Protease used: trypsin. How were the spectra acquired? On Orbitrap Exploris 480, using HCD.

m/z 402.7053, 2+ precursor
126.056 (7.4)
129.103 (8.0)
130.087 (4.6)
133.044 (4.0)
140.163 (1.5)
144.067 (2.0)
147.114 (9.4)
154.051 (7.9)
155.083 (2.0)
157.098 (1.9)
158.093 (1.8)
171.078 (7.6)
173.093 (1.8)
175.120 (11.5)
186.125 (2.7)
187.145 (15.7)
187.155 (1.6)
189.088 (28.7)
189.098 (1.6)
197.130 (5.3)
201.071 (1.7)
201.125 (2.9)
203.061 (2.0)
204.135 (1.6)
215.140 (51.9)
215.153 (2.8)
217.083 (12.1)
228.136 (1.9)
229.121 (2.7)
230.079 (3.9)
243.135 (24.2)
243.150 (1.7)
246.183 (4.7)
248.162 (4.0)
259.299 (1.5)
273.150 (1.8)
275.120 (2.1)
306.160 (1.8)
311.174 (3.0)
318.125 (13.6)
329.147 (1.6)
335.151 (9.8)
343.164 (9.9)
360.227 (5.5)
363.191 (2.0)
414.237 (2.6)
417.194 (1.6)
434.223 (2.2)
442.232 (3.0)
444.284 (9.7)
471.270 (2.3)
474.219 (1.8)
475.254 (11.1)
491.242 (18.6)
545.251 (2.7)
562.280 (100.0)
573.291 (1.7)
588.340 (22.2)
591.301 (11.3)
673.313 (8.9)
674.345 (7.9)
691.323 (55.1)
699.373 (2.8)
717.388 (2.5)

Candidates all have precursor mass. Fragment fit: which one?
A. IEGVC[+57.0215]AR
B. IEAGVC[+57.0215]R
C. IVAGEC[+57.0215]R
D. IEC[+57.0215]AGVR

Candidate B, IEAGVC[+57.0215]R. Count of matched b and y ions: 4 for A, 7 for B, 3 for C and 4 for D.

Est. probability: 99%
Annotation:
ion	m/z
int GV-28	129.10
C(cam) immonium	133.04
int GV	157.10
y1-17	158.09
y1	175.12
a2	215.14
int AGV	228.14
b2	243.14
y2-17	318.13
y2	335.15
y3-17	417.19
y3	434.22
y4-17	474.22
y4	491.24
y5-17	545.25
y5	562.28
y6-18	673.31
y6	691.32